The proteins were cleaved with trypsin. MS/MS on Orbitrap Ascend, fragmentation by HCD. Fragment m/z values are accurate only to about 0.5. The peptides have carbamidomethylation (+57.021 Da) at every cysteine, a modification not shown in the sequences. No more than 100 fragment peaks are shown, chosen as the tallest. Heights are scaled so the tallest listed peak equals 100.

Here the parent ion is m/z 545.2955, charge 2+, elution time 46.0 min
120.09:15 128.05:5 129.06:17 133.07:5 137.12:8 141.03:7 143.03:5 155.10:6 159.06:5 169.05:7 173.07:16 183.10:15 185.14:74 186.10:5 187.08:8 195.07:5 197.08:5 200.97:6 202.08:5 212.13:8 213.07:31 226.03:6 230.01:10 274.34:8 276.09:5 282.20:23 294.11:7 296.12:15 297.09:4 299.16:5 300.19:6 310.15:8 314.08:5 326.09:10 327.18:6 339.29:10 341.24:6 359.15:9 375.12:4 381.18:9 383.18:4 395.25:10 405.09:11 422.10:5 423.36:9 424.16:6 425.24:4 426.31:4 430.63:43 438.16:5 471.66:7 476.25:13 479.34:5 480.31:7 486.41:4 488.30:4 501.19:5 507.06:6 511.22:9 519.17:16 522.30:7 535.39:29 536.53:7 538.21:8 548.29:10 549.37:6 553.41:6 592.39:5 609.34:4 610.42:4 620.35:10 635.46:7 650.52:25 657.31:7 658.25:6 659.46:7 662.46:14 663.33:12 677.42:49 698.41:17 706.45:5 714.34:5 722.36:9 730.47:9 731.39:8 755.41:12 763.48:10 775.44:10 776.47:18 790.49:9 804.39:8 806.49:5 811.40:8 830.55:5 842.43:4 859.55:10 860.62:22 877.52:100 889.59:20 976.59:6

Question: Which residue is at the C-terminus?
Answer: K = lysine.

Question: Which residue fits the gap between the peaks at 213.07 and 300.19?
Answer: Here the gap is 87.12, a match for serine (S) with its residue mass of 87.03.

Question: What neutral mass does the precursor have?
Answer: The value is 1088.576 Da, the product of (m/z − 1.00728) and 2.

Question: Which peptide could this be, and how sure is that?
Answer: LVSLGTCFGK(+8)
Match confidence: 0.99

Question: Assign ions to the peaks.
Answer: immonium F 120.09 | y1-18 137.12 | y1 155.10 | a2 185.14 | y2 212.13 | b2 213.07 | b3-18 282.20 | b3 300.19 | y6^2 339.29 | y3-18 341.24 | y3 359.15 | b4-18 395.25 | y4-18 501.19 | y4 519.17 | b6-18 553.41 | y5 620.35 | y6 677.42 | y7 790.49 | y8 877.52 | y9 976.59

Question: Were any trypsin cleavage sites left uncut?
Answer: Missed cleavages: none.

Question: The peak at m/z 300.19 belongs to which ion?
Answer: Peak m/z 300.19 -> b3: the first 3 residues (LVS), charge 1+.